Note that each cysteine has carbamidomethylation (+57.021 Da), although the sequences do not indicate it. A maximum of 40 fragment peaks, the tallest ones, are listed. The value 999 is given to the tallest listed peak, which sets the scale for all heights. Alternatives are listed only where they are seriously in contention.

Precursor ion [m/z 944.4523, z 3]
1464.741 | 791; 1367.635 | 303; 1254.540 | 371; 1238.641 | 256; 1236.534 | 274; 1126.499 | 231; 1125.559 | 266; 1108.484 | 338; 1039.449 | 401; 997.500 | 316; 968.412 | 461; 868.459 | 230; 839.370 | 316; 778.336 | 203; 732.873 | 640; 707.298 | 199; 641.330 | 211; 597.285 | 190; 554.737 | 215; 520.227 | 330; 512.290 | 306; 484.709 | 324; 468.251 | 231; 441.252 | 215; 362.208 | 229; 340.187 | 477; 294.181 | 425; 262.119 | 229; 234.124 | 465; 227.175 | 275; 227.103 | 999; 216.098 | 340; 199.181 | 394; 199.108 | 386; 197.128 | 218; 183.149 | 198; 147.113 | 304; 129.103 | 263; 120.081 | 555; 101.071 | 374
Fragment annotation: 147.11: y1 +K, 294.18: y2 +F, 441.25: y3 +F, 512.29: y4 +A, 641.33: y5 +E, 868.46: y7 +NL, 997.50: y8 +E, 1125.56: y9 +Q, 1238.64: y10 +L, 1464.74: y12 +PE, 732.87: y12++, 262.12: b2 +NF, 839.37: b7, 968.41: b8 +E, 484.71: b8++, 1039.45: b9 +A, 520.23: b9++, 1254.54: b11 +SQ, 1367.64: b12 +I, 129.10: y1-H2O, 554.74: b10-H2O++, 1236.53: b11-H2O, 234.12: a2, 199.11: int(PE-CO), 216.10: int(SQ), 227.10: int(PE), 340.19: int(IPE), 597.29: int(PELQE), 707.30: int(PHEDVE), 101.07: imm(Q), 120.08: imm(F)
Likeliest peptide: NFPHEDVEASQIPELQENLEAFFK (very high, 99%)
Modifications: none; Theoretical neutral mass: 2830.3450 Da; Mass error: -3.5 ppm; Intensity explained: 83%; Cleavages seen: 15 of 23; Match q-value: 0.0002; Protein match: La protein homolog (LHP1, P33399); Protein positions: 129-152; Neutral mass: 2830.335 Da; Cleavage: one end was not made by the enzyme; Order not shown by the fragments: N1-F2, P3-V7, S10-Q11, P13-E14, N18-L19

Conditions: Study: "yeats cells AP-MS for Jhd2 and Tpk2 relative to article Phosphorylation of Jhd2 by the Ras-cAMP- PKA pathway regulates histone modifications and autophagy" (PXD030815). This one is from Saccharomyces cerevisiae. The study asks how glucose availability, via the Ras-cAMP-PKA pathway, regulates histone H3K4 trimethylation through phosphorylation of the demethylase Jhd2 by the PKA subunit Tpk2. Affinity purification-mass spectrometry of tagged Jhd2 and Tpk2 from yeast was used to find interacting proteins and to map Jhd2 phosphorylation sites (S321, S340). Sample details: material: affinity-purified protein complexes from cell lysate; medium: YPD rich medium; time: grown to OD600 1.0; extract: anti-FLAG or IgG bead affinity purification, on-bead trypsin digest. Protein digestion was performed with trypsin. Precursors were fragmented using HCD; instrument: Q Exactive HF.